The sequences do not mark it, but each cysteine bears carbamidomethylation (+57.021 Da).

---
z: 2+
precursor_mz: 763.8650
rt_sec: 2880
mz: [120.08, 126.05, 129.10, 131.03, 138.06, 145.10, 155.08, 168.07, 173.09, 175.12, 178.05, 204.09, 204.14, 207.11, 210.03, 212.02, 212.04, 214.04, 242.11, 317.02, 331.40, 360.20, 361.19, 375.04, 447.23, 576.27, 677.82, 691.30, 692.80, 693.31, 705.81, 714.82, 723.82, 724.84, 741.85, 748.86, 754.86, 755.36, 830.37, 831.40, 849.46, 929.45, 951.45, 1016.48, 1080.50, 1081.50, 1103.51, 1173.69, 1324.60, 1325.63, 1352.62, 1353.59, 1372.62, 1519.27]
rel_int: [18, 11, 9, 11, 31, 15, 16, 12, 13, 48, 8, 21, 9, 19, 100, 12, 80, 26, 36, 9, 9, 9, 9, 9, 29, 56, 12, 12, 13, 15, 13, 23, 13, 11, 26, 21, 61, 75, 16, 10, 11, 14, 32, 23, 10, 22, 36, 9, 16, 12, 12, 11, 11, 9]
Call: ATSFSSVRDESNAR - good, 90%
Modified residues: none
Molecular formula: C61H99N21O25
Calculated mass: 1525.7121 Da
Error: +2.2 ppm
Cleavages seen: 6 of 13
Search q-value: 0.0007
From protein: Zinc finger protein 185 (Zfp185, G5E8W8)
Protein positions: 62-75
Species: Mus musculus
Precursor neutral mass: 1525.715 Da
Peak annotations: 755.36 [parent-17^2], 754.86 [parent-18^2], 576.27 [y5], 175.12 [y1], 1103.51 [y10-17], 242.11 [b3-18], 951.45 [b9], 447.23 [y4], 1016.48 [y9-17], 120.08 [Imm-F], 155.08 [b2-18], 830.37 [y7-17], 145.10 [a2], 929.45 [y8-17], 173.09 [b2], 1352.62 [b13], 677.82 [y12^2], 691.30 [y6], 1080.50 [b10], 360.20 [y3]

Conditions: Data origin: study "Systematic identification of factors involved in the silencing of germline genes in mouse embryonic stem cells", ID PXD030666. This sample is of Mus musculus origin. Recorded for this sample: material: embryonic stem cells; genotype: Usp7 knockout; treatment: anti-USP7 immunoprecipitation; extract: USP7 immunoprecipitate. The proteins were cleaved with trypsin. Instrument of acquisition: Q Exactive Plus.